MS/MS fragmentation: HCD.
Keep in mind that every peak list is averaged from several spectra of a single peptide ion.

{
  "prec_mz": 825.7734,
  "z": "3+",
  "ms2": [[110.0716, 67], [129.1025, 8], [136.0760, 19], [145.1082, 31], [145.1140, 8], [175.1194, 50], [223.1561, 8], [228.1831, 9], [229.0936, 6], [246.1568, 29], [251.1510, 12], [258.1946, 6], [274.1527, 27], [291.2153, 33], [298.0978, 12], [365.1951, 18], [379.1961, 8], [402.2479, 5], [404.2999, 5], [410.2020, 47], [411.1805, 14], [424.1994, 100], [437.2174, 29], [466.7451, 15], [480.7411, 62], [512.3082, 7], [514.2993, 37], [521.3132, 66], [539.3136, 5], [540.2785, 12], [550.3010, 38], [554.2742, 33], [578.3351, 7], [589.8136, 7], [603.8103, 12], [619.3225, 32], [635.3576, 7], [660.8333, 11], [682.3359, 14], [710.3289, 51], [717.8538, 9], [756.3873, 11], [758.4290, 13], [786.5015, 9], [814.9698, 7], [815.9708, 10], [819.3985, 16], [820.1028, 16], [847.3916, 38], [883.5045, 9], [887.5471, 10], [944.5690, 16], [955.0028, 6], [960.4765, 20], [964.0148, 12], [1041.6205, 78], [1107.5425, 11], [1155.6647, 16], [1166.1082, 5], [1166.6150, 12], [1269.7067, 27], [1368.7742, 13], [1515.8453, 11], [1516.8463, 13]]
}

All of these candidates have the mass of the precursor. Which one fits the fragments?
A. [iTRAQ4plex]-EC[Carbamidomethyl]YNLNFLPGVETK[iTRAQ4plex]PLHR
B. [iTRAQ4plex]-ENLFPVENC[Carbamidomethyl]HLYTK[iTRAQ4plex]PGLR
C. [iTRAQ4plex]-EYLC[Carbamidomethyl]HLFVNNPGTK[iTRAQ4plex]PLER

Answer: C

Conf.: 0.99
Explained peaks: b5(2+) 424.1994, y8 1041.6205, immonium H 110.0716, y8(2+) 521.3132, b6(2+) 480.7411, b4 710.3289, y1 175.1194, b5 847.3916, b3 550.3010, y4 514.2993, b7(2+) 554.2742, whole tag 145.1082, b2 437.2174, a1 246.1568, y10 1269.7067, b1 274.1527, b6 960.4765, immonium Y 136.0760, y9 1155.6647, parent-17(3+) 820.1028, y7 944.5690, a5 819.3985, int LC[Carbamidomethyl]H 411.1805, a4 682.3359, y11 1368.7742, y12 iso1 1516.8463, y12(2+) 758.4290, int HL 251.1510, b8(2+) 603.8103, int C[Carbamidomethyl]H 298.0978, b9(2+) 660.8333, y12 1515.8453, b7 1107.5425, y6 887.5471, b10(2+) 717.8538, y14(2+) 883.5045, y5 786.5015, int HL-28 223.1561, y10(2+) 635.3576, y8-18(2+) 512.3082, y9(2+) 578.3351, y13(2+) 814.9698, y15-17(2+) 955.0028, int NN 229.0936